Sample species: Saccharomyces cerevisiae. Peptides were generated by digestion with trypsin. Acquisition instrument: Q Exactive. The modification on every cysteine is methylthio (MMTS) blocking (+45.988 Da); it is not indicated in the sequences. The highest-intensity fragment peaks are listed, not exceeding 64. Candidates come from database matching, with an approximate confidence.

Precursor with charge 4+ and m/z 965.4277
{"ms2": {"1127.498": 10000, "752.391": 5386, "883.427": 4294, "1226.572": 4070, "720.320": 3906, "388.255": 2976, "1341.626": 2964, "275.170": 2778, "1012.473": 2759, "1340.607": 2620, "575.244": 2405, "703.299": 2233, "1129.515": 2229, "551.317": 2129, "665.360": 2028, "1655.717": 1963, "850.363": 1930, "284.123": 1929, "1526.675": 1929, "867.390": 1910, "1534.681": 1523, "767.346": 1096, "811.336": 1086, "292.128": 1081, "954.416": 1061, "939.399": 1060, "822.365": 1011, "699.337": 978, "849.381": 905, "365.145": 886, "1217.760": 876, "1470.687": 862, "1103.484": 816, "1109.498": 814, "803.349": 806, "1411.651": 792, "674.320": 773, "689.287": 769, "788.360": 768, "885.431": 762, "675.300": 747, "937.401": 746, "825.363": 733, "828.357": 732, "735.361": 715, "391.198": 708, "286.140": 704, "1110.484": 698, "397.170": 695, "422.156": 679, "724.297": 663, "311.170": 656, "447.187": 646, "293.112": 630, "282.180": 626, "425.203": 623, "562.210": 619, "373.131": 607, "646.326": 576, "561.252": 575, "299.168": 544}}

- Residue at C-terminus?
  K (lysine).

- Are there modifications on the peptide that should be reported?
  Nope.

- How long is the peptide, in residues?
  The peptide has 33 residues.

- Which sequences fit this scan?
  AYEENLFSYNPDAYQVEGIEDANVDEMSNYLQK, probability 0.99

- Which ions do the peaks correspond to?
  1127.498 = y9; 752.391 = y6; 883.427 = y7; 1226.572 = y10; 720.320 = b6; 388.255 = y3; 275.170 = y2; 1012.473 = y8; 1340.607 = y11; 575.244 = internal PDAYQ; 551.317 = y4; 665.360 = y5; 1655.717 = y14; 850.363 = b7-NH3; 284.123 = internal PDA; 1526.675 = y13; 867.390 = b7; 292.128 = internal YQ; 954.416 = b8; 849.381 = b7-H2O; 365.145 = internal SYN; 1109.498 = y9-H2O; 1411.651 = y12; 828.357 = y14++; 735.361 = y6-NH3; 391.198 = internal YQV; 286.140 = internal VEG; 422.156 = internal YEE; 447.187 = internal PDAY; 293.112 = internal YE; 373.131 = internal EEN

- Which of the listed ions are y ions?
  y2, y3, y4, y5, y6, y7, y8, y9, y10, y11, y12, y13 and y14.

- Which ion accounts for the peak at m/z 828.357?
  m/z 828.357: y14++, the last 14 residues (EDANVDEMSNYLQK), charge 2+.

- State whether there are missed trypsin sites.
  It has none.

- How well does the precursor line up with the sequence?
  Theory gives m/z 965.4295; the error is then -1.9 ppm.